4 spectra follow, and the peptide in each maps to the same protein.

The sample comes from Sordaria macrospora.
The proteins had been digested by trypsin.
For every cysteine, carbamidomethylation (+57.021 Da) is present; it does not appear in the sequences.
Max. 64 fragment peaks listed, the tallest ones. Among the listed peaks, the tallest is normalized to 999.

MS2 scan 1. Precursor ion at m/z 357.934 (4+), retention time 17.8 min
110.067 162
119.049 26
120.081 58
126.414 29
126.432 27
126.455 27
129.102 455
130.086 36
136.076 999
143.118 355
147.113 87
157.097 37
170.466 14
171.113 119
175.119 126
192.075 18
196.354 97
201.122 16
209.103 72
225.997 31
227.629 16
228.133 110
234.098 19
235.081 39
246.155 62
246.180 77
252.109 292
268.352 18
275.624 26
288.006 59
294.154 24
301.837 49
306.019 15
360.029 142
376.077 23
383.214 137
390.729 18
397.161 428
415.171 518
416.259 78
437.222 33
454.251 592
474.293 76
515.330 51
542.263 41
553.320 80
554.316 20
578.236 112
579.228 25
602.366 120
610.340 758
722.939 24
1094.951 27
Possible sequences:
#1 HNYYAGLGVAHAR [near certain, 99%]
Ion assignments:
110.067 162 unassigned
119.049 26 unassigned
120.081 58 unassigned
126.414 29 unassigned
126.432 27 unassigned
126.455 27 unassigned
129.102 455 int GV-CO
130.086 36 unassigned
136.076 999 imm. Y
143.118 355 int GL-CO
147.113 87 unassigned
157.097 37 int GV
170.466 14 unassigned
171.113 119 int GL
175.119 126 y1
192.075 18 unassigned
196.354 97 unassigned
201.122 16 unassigned
209.103 72 int AH
225.997 31 unassigned
227.629 16 y4++
228.133 110 int GLG
234.098 19 b2-H2O
235.081 39 b2-NH3
246.155 62 y2
246.180 77 unassigned
252.109 292 b2
268.352 18 unassigned
275.624 26 unassigned
288.006 59 unassigned
294.154 24 unassigned
301.837 49 unassigned
306.019 15 unassigned
360.029 142 unassigned
376.077 23 unassigned
383.214 137 y3
390.729 18 y8++
397.161 428 b3-H2O
415.171 518 b3
416.259 78 unassigned
437.222 33 y4-NH3
454.251 592 y4
474.293 76 unassigned
515.330 51 unassigned
542.263 41 unassigned
553.320 80 y5
554.316 20 unassigned
578.236 112 b4
579.228 25 unassigned
602.366 120 unassigned
610.340 758 y6
722.939 24 unassigned
1094.951 27 unassigned

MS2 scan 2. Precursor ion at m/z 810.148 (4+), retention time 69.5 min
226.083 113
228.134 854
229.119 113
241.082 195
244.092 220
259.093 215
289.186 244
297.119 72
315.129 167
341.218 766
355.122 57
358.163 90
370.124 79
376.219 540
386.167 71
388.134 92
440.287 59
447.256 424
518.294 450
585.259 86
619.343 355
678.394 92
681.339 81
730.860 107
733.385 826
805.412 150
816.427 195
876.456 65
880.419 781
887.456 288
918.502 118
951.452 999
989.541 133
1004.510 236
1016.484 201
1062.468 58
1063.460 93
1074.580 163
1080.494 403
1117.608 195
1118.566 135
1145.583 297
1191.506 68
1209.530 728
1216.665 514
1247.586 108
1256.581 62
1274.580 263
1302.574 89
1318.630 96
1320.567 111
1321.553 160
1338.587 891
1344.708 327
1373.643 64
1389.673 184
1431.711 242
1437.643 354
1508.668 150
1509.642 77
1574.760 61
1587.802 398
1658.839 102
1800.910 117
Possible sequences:
#1 NLIVTHPGLEAAQNEAAAVEEEAM(+15.99)NTAASAAK [near certain, 99%]
Ion assignments:
226.083 113 int NE-H2O
228.134 854 b2
229.119 113 int VE
241.082 195 int EE-H2O
244.092 220 int NE
259.093 215 int EE
289.186 244 y3
297.119 72 int NEA-H2O
315.129 167 int NEA
341.218 766 b3
355.122 57 unassigned
358.163 90 int VEE
370.124 79 int EEE-H2O
376.219 540 y4
386.167 71 int NEAA
388.134 92 int EEE
440.287 59 b4
447.256 424 y5
518.294 450 y6
585.259 86 unassigned
619.343 355 y7
678.394 92 b6
681.339 81 unassigned
730.860 107 unassigned
733.385 826 y8
805.412 150 unassigned
816.427 195 unassigned
876.456 65 unassigned
880.419 781 y9
887.456 288 y10-CH4SO
918.502 118 unassigned
951.452 999 y10
989.541 133 unassigned
1004.510 236 unassigned
1016.484 201 unassigned
1062.468 58 y11-H2O
1063.460 93 y11-NH3
1074.580 163 b10
1080.494 403 y11
1117.608 195 unassigned
1118.566 135 unassigned
1145.583 297 unassigned
1191.506 68 unassigned
1209.530 728 y12
1216.665 514 b12
1247.586 108 unassigned
1256.581 62 unassigned
1274.580 263 y13-CH4SO
1302.574 89 unassigned
1318.630 96 unassigned
1320.567 111 y13-H2O
1321.553 160 y13-NH3
1338.587 891 y13
1344.708 327 b13
1373.643 64 y14-CH4SO
1389.673 184 unassigned
1431.711 242 unassigned
1437.643 354 y14
1508.668 150 y15
1509.642 77 unassigned
1574.760 61 unassigned
1587.802 398 b15
1658.839 102 b16
1800.910 117 b18

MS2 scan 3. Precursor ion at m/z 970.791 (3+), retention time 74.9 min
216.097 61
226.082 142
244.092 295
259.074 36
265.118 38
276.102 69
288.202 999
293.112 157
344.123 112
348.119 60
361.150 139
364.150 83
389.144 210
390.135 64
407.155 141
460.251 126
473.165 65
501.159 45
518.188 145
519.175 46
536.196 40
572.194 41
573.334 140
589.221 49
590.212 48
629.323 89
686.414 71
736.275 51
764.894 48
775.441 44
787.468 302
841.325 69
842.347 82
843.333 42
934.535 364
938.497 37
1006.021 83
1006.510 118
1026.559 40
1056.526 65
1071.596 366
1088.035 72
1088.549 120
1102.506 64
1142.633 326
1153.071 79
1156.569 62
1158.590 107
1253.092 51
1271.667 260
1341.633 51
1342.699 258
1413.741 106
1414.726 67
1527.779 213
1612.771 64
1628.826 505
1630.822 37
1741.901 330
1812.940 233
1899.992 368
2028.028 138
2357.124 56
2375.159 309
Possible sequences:
#1 ENYEAEM(+15.99)QSAITNAAEAHFTILGDIR [near certain, 99%]
Ion assignments:
216.097 61 a2
226.082 142 b2-H2O
244.092 295 b2
259.074 36 unassigned
265.118 38 int YE-CO
276.102 69 int M(+15.99)Q
288.202 999 y2
293.112 157 int YE
344.123 112 unassigned
348.119 60 int AEM(+15.99)
361.150 139 unassigned
364.150 83 int YEA
389.144 210 b3-H2O
390.135 64 b3-NH3
407.155 141 b3
460.251 126 y4
473.165 65 unassigned
501.159 45 unassigned
518.188 145 b4-H2O
519.175 46 b4-NH3
536.196 40 b4
572.194 41 unassigned
573.334 140 y5
589.221 49 b5-H2O
590.212 48 b5-NH3
629.323 89 unassigned
686.414 71 y6
736.275 51 b6
764.894 48 unassigned
775.441 44 unassigned
787.468 302 y7
841.325 69 unassigned
842.347 82 unassigned
843.333 42 unassigned
934.535 364 y8
938.497 37 unassigned
1006.021 83 y19-NH3++
1006.510 118 unassigned
1026.559 40 unassigned
1056.526 65 unassigned
1071.596 366 y9
1088.035 72 y20++
1088.549 120 unassigned
1102.506 64 unassigned
1142.633 326 y10
1153.071 79 unassigned
1156.569 62 unassigned
1158.590 107 unassigned
1253.092 51 unassigned
1271.667 260 y11
1341.633 51 unassigned
1342.699 258 y12
1413.741 106 y13
1414.726 67 unassigned
1527.779 213 y14
1612.771 64 unassigned
1628.826 505 y15
1630.822 37 unassigned
1741.901 330 y16
1812.940 233 y17
1899.992 368 y18
2028.028 138 y19
2357.124 56 y22-H2O
2375.159 309 y22

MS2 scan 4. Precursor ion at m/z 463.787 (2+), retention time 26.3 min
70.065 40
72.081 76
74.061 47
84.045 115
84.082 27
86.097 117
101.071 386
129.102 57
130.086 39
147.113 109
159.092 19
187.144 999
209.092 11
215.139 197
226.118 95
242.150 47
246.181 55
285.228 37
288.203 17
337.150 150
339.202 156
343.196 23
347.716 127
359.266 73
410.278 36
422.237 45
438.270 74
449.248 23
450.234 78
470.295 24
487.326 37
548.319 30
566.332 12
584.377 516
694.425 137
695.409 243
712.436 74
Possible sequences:
#1 TLQPQLVK [near certain, 99%]
Ion assignments:
70.065 40 imm. P
72.081 76 imm. V
74.061 47 a1
84.045 115 imm. Q-NH3
84.082 27 imm. K-NH3
86.097 117 imm. L/I
101.071 386 imm. Q
129.102 57 y1-H2O
130.086 39 y1-NH3
147.113 109 y1
159.092 19 unassigned
187.144 999 a2
209.092 11 unassigned
215.139 197 b2
226.118 95 int QP
242.150 47 int LQ
246.181 55 y2
285.228 37 unassigned
288.203 17 unassigned
337.150 150 unassigned
339.202 156 int LQP
343.196 23 b3
347.716 127 unassigned
359.266 73 y3
410.278 36 unassigned
422.237 45 b4-H2O
438.270 74 int PQLV
449.248 23 unassigned
450.234 78 unassigned
470.295 24 y4-NH3
487.326 37 y4
548.319 30 unassigned
566.332 12 unassigned
584.377 516 y5
694.425 137 unassigned
695.409 243 y6-NH3
712.436 74 y6

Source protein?
Uncharacterized protein (SMACR_08016, A0A8S8ZWG8).

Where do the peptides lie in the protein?
TLQPQLVK (184-191), ENYEAEMQSAITNAAEAHFTILGDIR (505-530), NLIVTHPGLEAAQNEAAAVEEEAMNTAASAAK (571-602), HNYYAGLGVAHAR (1015-1027).

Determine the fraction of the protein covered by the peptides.
Together they cover 79 out of 1322 residues (6%).